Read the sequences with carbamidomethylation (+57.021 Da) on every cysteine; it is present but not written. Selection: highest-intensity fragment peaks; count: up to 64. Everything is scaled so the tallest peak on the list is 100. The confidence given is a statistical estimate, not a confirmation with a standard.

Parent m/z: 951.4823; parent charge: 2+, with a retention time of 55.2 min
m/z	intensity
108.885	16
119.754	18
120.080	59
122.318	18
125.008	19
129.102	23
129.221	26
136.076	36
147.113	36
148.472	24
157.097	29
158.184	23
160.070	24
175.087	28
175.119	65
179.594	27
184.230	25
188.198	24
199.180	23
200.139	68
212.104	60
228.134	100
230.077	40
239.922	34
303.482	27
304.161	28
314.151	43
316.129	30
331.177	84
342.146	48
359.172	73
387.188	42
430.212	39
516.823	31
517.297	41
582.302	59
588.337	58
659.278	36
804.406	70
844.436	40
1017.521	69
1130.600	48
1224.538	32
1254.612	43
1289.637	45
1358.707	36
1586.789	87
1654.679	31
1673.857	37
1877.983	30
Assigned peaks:
147.11,y1
517.30,y4
588.34,y5
804.41,y7
1017.52,y9
1130.60,y10
1358.71,y12
212.10,b2
359.17,b3
430.21,b4
659.28,b6
129.10,y1-H2O
387.19,y3-NH3
1673.86,y15-NH3
342.15,b3-NH3
331.18,a3
200.14,int. IN-CO
228.13,int. IN
230.08,int. ND
120.08,immonium F
Matches:
1. [+26.0157]-QGFANDLINVSEALQEK	strong, 90%
Error: -1.6 ppm; Bonds covered: 11 of 16; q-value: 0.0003; Neutral mass: 1900.950 Da; Order not fixed by the main ion series: Q1-G2, N9-V10, S11-E12, L14-E16

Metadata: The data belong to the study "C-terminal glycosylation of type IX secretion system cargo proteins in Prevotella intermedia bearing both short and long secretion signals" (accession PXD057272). Material from Prevotella intermedia ATCC 25611 = DSM 20706 was analysed. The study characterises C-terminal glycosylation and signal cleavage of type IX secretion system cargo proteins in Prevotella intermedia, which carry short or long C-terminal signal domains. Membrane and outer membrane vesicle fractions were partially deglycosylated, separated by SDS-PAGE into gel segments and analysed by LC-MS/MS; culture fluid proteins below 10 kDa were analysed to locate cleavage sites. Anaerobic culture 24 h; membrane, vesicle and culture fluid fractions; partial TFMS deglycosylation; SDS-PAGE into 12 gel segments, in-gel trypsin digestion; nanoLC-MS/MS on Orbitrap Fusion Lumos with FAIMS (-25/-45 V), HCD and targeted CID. Sample details: strain: ATCC 25611; medium: brain-heart infusion and tryptic soy broth with hemin, vitamin K and cysteine; time: 24 h growth. Digestion enzyme: trypsin. Data were collected on Orbitrap Fusion Lumos.